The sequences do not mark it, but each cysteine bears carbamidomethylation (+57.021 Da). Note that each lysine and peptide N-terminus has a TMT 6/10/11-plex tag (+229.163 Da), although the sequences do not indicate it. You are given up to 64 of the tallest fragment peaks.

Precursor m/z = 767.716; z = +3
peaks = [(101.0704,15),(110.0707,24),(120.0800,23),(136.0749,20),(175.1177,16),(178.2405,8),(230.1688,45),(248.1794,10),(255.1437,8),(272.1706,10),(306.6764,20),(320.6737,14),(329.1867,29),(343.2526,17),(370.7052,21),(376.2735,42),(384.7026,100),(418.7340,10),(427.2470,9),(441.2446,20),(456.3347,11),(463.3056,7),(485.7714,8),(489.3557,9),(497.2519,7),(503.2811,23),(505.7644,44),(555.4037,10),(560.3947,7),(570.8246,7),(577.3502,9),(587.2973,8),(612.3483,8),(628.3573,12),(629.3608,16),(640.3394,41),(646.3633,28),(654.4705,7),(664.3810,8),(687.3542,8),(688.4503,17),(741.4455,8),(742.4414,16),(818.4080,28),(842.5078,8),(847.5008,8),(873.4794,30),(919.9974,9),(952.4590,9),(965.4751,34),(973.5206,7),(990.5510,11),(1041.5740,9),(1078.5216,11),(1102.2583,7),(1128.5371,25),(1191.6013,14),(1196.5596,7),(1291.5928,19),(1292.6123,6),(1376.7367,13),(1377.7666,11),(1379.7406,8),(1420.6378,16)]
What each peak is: 101.0704 = Q immonium, 110.0707 = H immonium, 120.0800 = F immonium, 136.0749 = Y immonium, 175.1177 = y1, 230.1688 = cleaved tag, 255.1437 = y2-NH3, 272.1706 = y2, 320.6737 = b3^2, 343.2526 = b1, 384.7026 = b4^2, 441.2446 = b5^2, 497.2519 = b6-NH3^2, 503.2811 = b2, 505.7644 = b6^2, 587.2973 = b7^2, 612.3483 = a3, 640.3394 = b3, 646.3633 = y5, 818.4080 = y7, 965.4751 = y8, 1128.5371 = y9, 1291.5928 = y10, 1420.6378 = y11
Top hit: ICHQIEYYFGDFNLPR - 0.99
Modified residues: only the fixed ones | Elemental formula: C104[13C]4H154N25[15N]O28S | Theoretical neutral mass: 2300.1251 Da | Explained intensity: 55% | Cleavages seen: 12 of 15 | Protein's organism: Felis catus

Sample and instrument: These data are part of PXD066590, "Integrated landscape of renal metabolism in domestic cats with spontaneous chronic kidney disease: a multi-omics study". Biological source: Felis catus. Sample details: material: kidney medulla. The peptides come from proteins digested with trypsin. Instrument for these spectra: Orbitrap Fusion Lumos.